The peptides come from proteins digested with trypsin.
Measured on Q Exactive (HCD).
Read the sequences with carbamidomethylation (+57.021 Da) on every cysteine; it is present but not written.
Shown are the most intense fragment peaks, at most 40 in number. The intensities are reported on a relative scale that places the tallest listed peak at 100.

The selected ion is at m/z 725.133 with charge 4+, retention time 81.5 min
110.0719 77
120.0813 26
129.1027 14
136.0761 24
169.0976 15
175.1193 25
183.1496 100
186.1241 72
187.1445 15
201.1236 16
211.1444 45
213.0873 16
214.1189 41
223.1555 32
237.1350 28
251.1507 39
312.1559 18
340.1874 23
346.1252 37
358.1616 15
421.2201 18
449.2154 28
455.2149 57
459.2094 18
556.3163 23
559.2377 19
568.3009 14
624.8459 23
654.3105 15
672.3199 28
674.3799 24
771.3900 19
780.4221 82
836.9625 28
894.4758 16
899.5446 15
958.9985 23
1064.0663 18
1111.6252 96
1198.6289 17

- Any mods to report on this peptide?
  Yes, the peptide carries a diglycine remnant of ubiquitin on K21.

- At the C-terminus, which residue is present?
  Residue: arginine (R).

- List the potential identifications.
  NVTEDLVPIEDIPDVHPDLQK(+114.04)QLR
Match probability: 99%

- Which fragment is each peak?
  {"110.0719": "imm(H)", "175.1193": "y1", "183.1496": "int(PI-CO)", "186.1241": "a2", "201.1236": "int(VT)", "211.1444": "int(PI)", "213.0873": "int(PD)", "214.1189": "b2", "237.1350": "int(VH)", "312.1559": "int(PDV)", "340.1874": "int(PIE)", "346.1252": "int(TED)", "358.1616": "int(EDL)", "449.2154": "int(PDVH)", "455.2149": "int(PIED)", "459.2094": "int(TEDL)", "556.3163": "y8^2+", "559.2377": "b5", "568.3009": "int(PIEDI)", "624.8459": "y9^2+", "654.3105": "b6-H2O", "672.3199": "b6", "674.3799": "y10^2+", "771.3900": "b7", "780.4221": "y12^2+", "836.9625": "y13^2+", "894.4758": "y14^2+", "899.5446": "y6", "958.9985": "y15^2+", "1064.0663": "y17^2+", "1111.6252": "y8"}

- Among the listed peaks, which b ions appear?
  b2, b5, b6 and b7.